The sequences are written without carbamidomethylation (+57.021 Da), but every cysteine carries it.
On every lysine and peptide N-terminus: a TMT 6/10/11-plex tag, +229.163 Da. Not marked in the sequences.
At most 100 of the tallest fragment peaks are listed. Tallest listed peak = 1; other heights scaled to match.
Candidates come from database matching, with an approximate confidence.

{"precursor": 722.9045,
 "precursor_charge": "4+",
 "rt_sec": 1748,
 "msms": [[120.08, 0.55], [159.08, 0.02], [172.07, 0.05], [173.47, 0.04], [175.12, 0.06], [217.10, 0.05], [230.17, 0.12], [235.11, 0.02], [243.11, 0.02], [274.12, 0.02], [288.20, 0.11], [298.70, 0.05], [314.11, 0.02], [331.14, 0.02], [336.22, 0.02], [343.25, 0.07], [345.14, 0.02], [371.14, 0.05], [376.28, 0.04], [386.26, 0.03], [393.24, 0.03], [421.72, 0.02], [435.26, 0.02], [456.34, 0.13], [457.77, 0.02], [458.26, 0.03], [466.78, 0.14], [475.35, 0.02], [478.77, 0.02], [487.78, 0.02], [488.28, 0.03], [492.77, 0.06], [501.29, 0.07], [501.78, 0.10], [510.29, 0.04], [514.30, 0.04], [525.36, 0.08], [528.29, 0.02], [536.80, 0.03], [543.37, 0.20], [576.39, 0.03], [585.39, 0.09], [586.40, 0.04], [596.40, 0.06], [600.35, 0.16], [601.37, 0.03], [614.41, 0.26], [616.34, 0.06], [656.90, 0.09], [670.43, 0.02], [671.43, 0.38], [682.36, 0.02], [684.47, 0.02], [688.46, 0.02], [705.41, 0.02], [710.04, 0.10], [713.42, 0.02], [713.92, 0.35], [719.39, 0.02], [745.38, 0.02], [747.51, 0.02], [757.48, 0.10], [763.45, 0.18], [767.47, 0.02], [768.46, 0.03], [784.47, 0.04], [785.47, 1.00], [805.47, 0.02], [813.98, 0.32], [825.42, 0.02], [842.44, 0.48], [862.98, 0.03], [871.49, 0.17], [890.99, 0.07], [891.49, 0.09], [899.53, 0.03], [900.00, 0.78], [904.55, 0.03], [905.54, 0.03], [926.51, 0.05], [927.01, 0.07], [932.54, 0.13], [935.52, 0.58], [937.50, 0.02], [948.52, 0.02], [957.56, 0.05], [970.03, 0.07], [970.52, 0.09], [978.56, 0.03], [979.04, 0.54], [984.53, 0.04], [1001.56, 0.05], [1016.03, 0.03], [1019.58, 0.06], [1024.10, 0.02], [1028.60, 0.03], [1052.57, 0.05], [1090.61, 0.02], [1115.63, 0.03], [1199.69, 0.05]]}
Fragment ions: 175.12 = y1 | 288.20 = y2 | 488.28 = y4 | 616.34 = y5 | 745.38 = y6 | 842.44 = y7 | 421.72 = y7^2 | 1199.69 = y8 | 600.35 = y8^2 | 656.90 = y9^2 | 713.92 = y10^2 | 763.45 = y11^2 | 813.98 = y12^2 | 871.49 = y13^2 | 900.00 = y14^2 | 935.52 = y15^2 | 979.04 = y16^2 | 1052.57 = y17^2 | 343.25 = b1 | 456.34 = b2 | 543.37 = b3 | 614.41 = b4 | 671.43 = b5 | 785.47 = b6 | 932.54 = b7 | 1019.58 = b8 | 1090.61 = b9 | 825.42 = y7-NH3 | 705.41 = y10-NH3^2 | 805.47 = y12-NH3^2 | 862.98 = y13-NH3^2 | 890.99 = y14-H2O^2 | 891.49 = y14-NH3^2 | 926.51 = y15-H2O^2 | 927.01 = y15-NH3^2 | 970.03 = y16-H2O^2 | 970.52 = y16-NH3^2 | 525.36 = b3-H2O | 596.40 = b4-H2O | 767.47 = b6-H2O | 1001.56 = b8-H2O | 757.48 = a6 | 904.55 = a7 | 159.08 = internal-SA | 172.07 = internal-GN | 217.10 = internal-FS-H2O | 235.11 = internal-FS | 243.11 = internal-AGN | 345.14 = internal-AGDT | 585.39 = internal-NIK | 684.47 = internal-VNIK | 120.08 = imm. F | 230.17 = intact tag
Peptide candidates:
#1 LLSAGNFSAGDTVNIKPEQAELR: 0.99
Explained intensity: 83%
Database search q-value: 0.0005
Precursor neutral mass: 2887.589 Da
Order not fixed by the main ion series: A20-E21

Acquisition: The sample material stems from Chlamydomonas reinhardtii. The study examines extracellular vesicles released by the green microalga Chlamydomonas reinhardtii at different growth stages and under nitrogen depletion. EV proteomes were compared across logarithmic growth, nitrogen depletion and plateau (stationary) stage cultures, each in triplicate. Sample conditions: material: extracellular vesicles from culture medium. Peptides were produced with trypsin as the protease. For these measurements the instrument was Orbitrap Fusion and fragmentation was done by HCD.